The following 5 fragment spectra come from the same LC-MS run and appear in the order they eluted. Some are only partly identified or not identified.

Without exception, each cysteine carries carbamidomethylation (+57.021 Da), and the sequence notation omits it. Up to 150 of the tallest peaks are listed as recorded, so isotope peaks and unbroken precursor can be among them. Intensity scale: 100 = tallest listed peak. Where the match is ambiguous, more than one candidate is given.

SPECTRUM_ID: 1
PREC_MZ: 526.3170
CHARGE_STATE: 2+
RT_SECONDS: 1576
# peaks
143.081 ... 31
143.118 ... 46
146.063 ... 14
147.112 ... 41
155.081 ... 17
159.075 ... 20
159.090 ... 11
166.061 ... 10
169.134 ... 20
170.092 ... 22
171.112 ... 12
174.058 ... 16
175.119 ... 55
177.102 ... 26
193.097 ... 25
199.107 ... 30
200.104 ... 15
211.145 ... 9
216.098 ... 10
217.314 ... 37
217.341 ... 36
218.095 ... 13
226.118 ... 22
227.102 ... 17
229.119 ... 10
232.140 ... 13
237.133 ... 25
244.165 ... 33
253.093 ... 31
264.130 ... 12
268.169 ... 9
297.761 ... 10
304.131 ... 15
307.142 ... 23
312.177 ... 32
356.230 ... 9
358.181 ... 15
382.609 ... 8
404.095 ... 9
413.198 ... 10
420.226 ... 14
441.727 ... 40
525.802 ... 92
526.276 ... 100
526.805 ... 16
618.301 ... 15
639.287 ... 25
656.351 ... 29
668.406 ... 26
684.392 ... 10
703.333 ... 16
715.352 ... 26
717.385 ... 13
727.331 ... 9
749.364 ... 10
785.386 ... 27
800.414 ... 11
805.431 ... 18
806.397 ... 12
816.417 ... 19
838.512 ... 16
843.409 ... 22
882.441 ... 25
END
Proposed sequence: AAAGLGIHTIK
Match probability: 40%
Annotated peaks:
m/z 147.112: y(1)
m/z 143.081: b(2)
m/z 668.406: y(6)
m/z 838.512: y(8)

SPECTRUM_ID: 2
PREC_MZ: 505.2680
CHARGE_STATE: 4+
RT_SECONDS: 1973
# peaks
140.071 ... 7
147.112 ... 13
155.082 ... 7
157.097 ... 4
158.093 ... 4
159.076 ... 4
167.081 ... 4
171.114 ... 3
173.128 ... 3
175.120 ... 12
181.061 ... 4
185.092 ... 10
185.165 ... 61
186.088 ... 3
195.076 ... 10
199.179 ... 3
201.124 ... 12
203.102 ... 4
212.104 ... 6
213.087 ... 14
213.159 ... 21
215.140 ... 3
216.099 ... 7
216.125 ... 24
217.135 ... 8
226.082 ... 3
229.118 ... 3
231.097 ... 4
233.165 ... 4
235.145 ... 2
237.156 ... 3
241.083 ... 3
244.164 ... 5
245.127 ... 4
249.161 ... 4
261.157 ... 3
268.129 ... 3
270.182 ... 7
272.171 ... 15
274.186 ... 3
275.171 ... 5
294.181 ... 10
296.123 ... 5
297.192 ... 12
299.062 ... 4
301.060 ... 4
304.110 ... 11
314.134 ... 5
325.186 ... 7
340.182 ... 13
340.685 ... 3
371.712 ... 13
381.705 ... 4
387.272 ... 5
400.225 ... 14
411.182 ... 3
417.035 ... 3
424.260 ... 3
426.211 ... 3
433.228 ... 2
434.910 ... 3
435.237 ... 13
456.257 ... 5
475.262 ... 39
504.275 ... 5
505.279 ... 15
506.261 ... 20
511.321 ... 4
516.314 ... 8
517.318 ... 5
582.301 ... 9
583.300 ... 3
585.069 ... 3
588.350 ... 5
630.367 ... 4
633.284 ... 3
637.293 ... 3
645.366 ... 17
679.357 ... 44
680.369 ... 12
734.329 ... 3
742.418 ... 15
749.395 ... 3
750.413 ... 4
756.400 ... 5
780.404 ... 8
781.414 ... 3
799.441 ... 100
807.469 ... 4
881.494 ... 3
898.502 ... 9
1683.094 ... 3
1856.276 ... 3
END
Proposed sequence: no reliable match

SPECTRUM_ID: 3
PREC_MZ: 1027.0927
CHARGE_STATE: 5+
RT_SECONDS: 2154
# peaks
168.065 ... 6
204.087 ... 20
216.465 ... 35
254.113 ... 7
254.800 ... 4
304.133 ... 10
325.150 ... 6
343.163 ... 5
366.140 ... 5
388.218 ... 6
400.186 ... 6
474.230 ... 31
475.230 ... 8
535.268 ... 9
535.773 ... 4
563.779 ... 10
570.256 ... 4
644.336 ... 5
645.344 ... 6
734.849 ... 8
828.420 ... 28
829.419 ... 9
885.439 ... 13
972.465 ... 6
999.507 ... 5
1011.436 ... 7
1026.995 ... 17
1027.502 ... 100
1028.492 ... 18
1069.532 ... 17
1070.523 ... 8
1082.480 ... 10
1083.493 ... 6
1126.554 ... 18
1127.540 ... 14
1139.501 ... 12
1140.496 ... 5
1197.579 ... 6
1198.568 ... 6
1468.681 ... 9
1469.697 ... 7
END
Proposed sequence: none found

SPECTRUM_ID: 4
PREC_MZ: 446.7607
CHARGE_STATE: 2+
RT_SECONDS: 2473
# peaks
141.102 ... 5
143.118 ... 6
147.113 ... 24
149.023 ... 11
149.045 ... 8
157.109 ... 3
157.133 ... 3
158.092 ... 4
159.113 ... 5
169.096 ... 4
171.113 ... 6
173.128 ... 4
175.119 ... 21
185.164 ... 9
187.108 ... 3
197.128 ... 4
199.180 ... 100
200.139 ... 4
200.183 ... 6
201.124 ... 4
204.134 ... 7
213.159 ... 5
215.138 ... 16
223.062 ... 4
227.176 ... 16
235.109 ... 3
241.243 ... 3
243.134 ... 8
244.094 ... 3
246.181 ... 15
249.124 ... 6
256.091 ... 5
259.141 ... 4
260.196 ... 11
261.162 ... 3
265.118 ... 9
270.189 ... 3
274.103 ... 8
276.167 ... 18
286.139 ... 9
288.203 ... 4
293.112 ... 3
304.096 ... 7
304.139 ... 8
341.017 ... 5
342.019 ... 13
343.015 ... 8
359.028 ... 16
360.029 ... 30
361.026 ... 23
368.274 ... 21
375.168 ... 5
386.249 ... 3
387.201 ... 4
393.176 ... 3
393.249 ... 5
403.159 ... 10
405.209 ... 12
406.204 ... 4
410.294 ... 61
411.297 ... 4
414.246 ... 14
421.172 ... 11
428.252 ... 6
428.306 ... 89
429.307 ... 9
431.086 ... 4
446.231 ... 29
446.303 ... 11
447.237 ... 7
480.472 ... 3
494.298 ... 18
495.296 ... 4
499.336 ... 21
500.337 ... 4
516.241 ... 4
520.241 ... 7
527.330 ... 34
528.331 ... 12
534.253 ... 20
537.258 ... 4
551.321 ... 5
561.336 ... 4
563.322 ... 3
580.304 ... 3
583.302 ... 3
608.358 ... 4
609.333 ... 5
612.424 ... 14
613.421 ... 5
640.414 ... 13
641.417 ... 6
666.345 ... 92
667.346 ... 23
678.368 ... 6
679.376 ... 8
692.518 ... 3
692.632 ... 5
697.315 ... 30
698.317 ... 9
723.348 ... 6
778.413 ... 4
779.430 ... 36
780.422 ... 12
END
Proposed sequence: IIGDTFVK
Match probability: 95%
Annotated peaks:
m/z 199.180: a(2)
m/z 666.345: y(6)
m/z 779.430: y(7)
m/z 147.113: y(1)
m/z 667.346: y(6) 13C
m/z 494.298: y(4)
m/z 227.176: b(2)
m/z 246.181: y(2)
m/z 421.172: internal GDTF
m/z 286.139: internal IGD
m/z 274.103: internal GDT
m/z 200.183: a(2) 13C
m/z 256.091: internal GDT-H2O
m/z 393.249: y(3)
Another precursor seems to contribute: RISGLIYEETR/3 at m/z 446.25, with y(1) 175.119, y(2) 276.167, y(3) 405.209, b(4) 414.246, b(5) 527.330, y(4) 534.253, b(6) 640.414, y(5) 697.315

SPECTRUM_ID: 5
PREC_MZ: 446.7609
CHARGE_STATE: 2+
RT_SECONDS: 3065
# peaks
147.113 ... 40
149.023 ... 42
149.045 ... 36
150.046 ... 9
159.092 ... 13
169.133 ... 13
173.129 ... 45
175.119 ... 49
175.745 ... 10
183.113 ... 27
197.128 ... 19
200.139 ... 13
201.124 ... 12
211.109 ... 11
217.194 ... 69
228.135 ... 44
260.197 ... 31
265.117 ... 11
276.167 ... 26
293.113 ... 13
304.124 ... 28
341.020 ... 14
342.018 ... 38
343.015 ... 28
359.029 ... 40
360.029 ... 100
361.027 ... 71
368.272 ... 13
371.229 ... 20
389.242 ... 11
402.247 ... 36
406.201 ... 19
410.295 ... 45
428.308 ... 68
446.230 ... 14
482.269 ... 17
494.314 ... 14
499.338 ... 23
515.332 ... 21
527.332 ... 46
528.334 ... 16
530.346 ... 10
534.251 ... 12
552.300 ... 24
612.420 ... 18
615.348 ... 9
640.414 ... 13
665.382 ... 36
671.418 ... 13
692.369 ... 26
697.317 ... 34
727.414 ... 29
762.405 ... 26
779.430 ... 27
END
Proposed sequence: LNLYELK
Match probability: 95%
Annotated peaks:
m/z 228.135: b(2)
m/z 147.113: y(1)
m/z 665.382: y(5)
m/z 260.197: y(2)
m/z 779.430: y(6)
m/z 762.405: y(6)-NH3
m/z 552.300: y(4)
m/z 371.229: y(3)-H2O
m/z 200.139: a(2)
m/z 211.109: b(2)-NH3
m/z 389.242: y(3)
Another precursor seems to contribute: RISGLIYEETR/3 at m/z 446.25, with y(1) 175.119, y(2) 276.167, b(5) 527.332, y(4) 534.251, b(6) 640.414, y(5) 697.317

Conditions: Biological source: Bos taurus. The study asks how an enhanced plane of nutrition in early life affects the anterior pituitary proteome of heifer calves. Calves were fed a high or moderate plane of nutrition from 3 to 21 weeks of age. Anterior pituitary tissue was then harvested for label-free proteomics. Recorded for this sample: material: anterior pituitary; time: 21 weeks of age. Proteins were digested with trypsin. MS instrument: Q Exactive HF | fragmentation: HCD.